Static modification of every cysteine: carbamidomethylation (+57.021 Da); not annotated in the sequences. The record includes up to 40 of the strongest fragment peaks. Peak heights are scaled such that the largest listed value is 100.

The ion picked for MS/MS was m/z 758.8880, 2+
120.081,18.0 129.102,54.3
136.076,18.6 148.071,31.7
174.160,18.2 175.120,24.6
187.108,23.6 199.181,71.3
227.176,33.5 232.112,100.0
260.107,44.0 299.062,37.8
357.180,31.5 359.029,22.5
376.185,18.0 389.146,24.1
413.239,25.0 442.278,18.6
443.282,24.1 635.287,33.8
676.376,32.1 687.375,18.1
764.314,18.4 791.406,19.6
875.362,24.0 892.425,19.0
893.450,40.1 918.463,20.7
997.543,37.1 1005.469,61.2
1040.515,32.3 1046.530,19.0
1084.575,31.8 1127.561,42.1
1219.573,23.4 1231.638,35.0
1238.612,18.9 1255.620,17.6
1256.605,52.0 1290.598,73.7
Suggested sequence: LIADVLQECVNDK
Estimated confidence: 99%
Other contenders: none close
Elemental formula: C64H109N17O23S; Calculated monoisotopic mass: 1515.7603 Da; Precursor error: +0.8 ppm; Protein match: HEAT repeat-containing protein 1 homolog (toe-1, Q23495); Protein positions: 1022-1034; Observed mass: 1515.761 Da; Order not shown by the fragments: L6-Q7, C9-V10, D12-K13
Peak labels:
  129.10 y1-H2O
  199.18 a2
  227.18 b2
  376.19 y3
  413.24 b4
  635.29 y5
  764.31 y6
  875.36 y7-NH3
  1005.47 y8
  1219.57 y10
  1238.61 b11-NH3
  1255.62 b11
  1290.60 y11

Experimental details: The sample was sourced from Caenorhabditis elegans. The sample: material: whole body; genotype: wild type; treatment: Escherichia coli OP50 (control); time: 12 h post L4 (young adult); medium: peptone-free medium plates. Protease for the digest: trypsin. The mass spectrometer used was Orbitrap Fusion Lumos, with HCD as the fragmentation method.